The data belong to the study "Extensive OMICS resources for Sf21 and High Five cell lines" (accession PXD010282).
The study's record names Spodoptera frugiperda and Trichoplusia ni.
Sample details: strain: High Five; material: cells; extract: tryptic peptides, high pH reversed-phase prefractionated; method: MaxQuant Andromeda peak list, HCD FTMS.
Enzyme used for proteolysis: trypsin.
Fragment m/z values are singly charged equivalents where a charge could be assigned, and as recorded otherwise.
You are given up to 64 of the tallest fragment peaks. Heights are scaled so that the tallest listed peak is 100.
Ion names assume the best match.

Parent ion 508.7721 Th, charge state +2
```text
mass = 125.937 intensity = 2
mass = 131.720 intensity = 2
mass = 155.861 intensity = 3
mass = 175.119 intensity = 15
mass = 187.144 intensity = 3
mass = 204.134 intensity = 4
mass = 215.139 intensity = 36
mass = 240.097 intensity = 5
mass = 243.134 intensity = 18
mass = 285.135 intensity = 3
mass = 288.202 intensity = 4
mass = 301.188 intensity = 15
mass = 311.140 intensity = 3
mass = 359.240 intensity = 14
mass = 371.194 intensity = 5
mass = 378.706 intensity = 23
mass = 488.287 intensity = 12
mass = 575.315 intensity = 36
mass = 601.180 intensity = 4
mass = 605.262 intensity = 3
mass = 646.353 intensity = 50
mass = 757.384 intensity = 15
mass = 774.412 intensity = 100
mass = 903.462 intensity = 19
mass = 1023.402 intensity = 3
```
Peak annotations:
175.119	y_1 +R
288.202	y_2 +L
359.240	y_3 +A
488.287	y_4 +E
575.315	y_5 +S
646.353	y_6 +A
774.412	y_7 +Q
903.462	y_8 +E
243.134	b_2 +LE
371.194	b_3 +Q
757.384	y_7-NH3
378.706	y_7-H2O^2+
215.139	a_2
Best candidate: LEQASEALR
Probability: 99%
Modified residues: none
Mass error: -0.2 ppm
Share of listed intensity explained: 87%
Backbone bonds with an ion: 8 of 8
Measured neutral mass: 1015.530 Da